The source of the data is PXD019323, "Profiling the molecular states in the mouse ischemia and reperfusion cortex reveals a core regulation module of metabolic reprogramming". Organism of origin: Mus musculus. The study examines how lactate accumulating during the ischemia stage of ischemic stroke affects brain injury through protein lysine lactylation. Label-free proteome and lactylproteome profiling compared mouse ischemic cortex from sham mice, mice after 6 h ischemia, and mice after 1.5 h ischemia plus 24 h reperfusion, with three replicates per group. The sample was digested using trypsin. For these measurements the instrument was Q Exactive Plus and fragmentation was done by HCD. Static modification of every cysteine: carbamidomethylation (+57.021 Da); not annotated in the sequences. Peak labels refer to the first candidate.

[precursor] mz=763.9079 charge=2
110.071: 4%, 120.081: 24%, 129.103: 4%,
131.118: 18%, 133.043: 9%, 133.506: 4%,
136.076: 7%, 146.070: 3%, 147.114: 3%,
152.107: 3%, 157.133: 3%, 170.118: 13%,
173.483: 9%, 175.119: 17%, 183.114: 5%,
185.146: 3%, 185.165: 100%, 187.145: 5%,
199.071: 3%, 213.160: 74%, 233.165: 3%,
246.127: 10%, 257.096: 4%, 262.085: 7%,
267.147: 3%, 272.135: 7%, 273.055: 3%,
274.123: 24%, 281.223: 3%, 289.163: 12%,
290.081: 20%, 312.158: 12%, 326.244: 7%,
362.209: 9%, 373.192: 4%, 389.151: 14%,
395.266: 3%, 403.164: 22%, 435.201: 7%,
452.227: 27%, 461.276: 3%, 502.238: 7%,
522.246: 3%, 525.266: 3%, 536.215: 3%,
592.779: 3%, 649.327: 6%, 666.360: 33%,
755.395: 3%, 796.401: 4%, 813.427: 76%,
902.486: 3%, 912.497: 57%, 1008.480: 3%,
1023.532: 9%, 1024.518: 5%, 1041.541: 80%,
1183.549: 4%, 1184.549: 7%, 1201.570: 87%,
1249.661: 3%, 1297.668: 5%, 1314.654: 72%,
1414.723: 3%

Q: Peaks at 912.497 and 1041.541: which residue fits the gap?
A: Measured gap 129.044 versus residue mass 129.043: a match to glutamate (E).

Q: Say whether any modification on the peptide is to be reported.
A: Yes. Present: hydroxyisobutyrylation on K8.

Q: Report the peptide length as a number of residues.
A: The peptide is 11 residues long.

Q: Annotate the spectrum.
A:
175.119,y1 +R
289.163,y2 +N
452.227,y3 +Y
666.360,y4 +K[hydroxyisobutyryl]
813.427,y5 +F
912.497,y6 +V
1041.541,y7 +E
1201.570,y8 +C
1314.654,y9 +L
213.160,b2 +LV
326.244,b3 +L
272.135,y2-NH3
435.201,y3-NH3
649.327,y4-NH3
796.401,y5-NH3
1023.532,y7-H2O
1024.518,y7-NH3
1183.549,y8-H2O
1184.549,y8-NH3
592.779,y8-NH3²⁺
185.165,a2
755.395,p-NH3²⁺
246.127,int(LC-CO)
262.085,int(CE-CO)
274.123,int(LC)
290.081,int(CE)
362.209,int(FK[hydroxyisobutyryl])
373.192,int(VLC)
389.151,int(CEV)
403.164,int(LCE)
461.276,int(VFK[hydroxyisobutyryl])
502.238,int(VLCE)
536.215,int(CEVF)
120.081,Imm-F
133.043,Imm-C(cam)
136.076,Imm-Y

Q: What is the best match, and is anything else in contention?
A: LVLCEVFK[hydroxyisobutyryl]YNR
Confidence: 0.90
Next best: none in contention

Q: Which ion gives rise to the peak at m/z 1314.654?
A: That's y9 at m/z 1314.654, in other words the last 9 residues (LCEVFKYNR), charge 1+.